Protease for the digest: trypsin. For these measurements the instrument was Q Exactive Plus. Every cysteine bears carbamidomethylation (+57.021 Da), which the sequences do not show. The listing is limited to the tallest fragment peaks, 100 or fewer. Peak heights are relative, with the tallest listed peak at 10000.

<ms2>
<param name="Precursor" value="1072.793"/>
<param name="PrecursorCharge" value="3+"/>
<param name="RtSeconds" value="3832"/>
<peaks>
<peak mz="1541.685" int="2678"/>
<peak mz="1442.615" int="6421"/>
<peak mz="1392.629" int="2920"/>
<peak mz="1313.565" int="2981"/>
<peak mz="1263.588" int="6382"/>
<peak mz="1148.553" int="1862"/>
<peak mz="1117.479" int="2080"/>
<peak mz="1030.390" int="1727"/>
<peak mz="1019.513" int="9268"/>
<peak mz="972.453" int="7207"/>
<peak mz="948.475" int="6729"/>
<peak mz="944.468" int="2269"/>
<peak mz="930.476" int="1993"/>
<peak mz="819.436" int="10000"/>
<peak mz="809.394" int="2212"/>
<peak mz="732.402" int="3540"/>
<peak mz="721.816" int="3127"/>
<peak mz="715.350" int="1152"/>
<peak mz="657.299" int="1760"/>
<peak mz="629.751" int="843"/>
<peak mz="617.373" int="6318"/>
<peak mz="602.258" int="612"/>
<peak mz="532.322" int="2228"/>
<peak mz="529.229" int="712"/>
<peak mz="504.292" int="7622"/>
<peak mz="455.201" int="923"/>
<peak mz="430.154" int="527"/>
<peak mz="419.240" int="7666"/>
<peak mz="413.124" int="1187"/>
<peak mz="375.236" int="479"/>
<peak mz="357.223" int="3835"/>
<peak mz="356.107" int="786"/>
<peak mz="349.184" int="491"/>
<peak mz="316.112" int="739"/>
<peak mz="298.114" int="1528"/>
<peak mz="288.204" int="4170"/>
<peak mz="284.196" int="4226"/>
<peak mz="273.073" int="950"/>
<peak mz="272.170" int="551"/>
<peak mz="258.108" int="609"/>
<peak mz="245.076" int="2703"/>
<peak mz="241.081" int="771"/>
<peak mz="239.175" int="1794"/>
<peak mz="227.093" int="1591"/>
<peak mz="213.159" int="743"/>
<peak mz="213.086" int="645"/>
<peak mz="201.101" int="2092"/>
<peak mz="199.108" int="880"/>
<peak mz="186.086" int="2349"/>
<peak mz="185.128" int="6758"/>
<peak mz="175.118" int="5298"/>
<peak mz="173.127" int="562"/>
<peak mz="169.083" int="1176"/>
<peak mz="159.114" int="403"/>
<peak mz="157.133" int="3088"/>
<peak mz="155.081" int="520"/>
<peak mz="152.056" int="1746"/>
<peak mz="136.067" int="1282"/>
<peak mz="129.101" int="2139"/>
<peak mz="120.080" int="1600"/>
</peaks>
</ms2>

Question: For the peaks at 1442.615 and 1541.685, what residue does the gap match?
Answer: The spacing of 99.070 matches valine (V), whose residue mass is 99.068.

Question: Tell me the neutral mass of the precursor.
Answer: M = (m/z − 1.00728) × 3 = 3215.357 Da.

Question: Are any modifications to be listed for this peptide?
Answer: Yep: phosphorylation on S25.

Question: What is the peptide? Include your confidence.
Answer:
#1 ALVLDCHYPEDEVGQEDEAESDIFS[+79.9663]IR (confident, 99%)

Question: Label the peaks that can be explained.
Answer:
mz,ion
175.118,y1
288.204,y2
455.201,y3
602.258,y4
715.350,y5
1117.479,y9
185.128,b2
284.196,b3
809.394,b7
972.453,b8
1313.565,b11
657.299,b11++
1442.615,b12
721.816,b12++
1541.685,b13
357.223,y3-H3PO4
504.292,y4-H3PO4
617.373,y5-H3PO4
732.402,y6-H3PO4
819.436,y7-H3PO4
948.475,y8-H3PO4
1019.513,y9-H3PO4
1148.553,y10-H3PO4
1263.588,y11-H3PO4
1392.629,y12-H3PO4
157.133,a2
186.086,int. GQ
213.159,int. LV
245.076,int. ED
258.108,int. QE
316.112,int. DEA
413.124,int. DCH
430.154,int. GQED
120.080,Imm-F

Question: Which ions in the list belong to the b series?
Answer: b2, b3, b7, b8, b11, b12 and b13.